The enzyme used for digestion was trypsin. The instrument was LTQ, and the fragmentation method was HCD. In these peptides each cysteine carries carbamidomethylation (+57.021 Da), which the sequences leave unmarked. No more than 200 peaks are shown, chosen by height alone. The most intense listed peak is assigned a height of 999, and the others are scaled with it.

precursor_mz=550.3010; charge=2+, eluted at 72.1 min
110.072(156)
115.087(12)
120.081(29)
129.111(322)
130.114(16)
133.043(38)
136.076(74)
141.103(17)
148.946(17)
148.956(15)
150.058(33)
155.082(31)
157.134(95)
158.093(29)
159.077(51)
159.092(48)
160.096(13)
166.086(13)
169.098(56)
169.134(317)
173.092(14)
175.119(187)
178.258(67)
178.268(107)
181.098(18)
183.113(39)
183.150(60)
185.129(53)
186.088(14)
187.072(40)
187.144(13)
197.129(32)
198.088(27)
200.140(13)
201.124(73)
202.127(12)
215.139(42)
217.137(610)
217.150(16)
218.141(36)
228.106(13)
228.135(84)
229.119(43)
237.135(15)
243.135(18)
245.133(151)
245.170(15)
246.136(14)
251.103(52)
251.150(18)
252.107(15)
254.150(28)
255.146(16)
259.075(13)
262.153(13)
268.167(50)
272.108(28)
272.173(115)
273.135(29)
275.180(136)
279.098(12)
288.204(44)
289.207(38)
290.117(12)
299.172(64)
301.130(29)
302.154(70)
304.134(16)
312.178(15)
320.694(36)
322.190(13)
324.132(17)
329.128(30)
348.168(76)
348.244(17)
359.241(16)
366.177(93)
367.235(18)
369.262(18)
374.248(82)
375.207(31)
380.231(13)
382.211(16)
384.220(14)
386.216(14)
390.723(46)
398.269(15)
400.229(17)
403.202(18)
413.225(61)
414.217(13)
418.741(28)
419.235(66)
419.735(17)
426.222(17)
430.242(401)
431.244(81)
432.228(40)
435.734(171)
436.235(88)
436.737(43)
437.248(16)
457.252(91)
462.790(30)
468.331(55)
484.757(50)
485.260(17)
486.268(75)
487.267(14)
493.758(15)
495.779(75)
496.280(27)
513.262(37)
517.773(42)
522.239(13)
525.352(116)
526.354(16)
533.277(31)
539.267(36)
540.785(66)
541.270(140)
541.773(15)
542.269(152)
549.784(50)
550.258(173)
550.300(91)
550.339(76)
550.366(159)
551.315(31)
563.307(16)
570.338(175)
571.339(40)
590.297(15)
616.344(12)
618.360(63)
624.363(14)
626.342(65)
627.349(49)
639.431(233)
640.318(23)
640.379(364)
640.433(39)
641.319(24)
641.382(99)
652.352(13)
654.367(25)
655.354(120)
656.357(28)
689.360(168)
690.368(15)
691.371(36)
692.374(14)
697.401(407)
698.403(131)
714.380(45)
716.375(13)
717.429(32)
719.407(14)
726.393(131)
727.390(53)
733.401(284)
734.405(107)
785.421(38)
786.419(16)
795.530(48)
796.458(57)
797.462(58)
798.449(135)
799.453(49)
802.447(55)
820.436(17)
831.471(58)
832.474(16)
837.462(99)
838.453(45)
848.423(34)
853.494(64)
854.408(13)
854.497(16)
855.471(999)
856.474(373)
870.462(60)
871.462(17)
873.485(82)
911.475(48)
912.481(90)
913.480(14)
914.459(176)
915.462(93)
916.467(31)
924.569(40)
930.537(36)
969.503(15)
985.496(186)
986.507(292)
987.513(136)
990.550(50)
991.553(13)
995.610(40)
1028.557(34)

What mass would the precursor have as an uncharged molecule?
Subtract 1.00728 from the m/z and multiply the result by 2: 1098.587 Da.

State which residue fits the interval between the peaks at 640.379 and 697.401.
Spacing 57.022 -> glycine (G), residue mass 57.021.

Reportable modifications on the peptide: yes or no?
Yes, it carries oxidation on M2.

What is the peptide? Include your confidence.
  VM[Oxidation]GVGPIPASR (confidence 99%)

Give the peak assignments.
158.093 = y1-NH3, 175.119 = y1, 183.113 = b2-CH4SO, 262.153 = y2, 304.134 = b3, 312.178 = y6-NH3++, 320.694 = y6++, 375.207 = a4, 403.202 = b4, 430.242 = y4, 431.244 = y4 isotope, 539.267 = b6-H2O, 550.300 = parent++, 640.379 = y6, 641.382 = y6 isotope, 652.352 = b7-H2O, 697.401 = y7, 698.403 = y7 isotope, 820.436 = b9-H2O, 838.453 = b9, 853.494 = y9, 854.497 = y9 isotope

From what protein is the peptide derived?
Beta-ketoadipyl-CoA thiolase (pcaF, Q2K0J2), residues 294 to 304.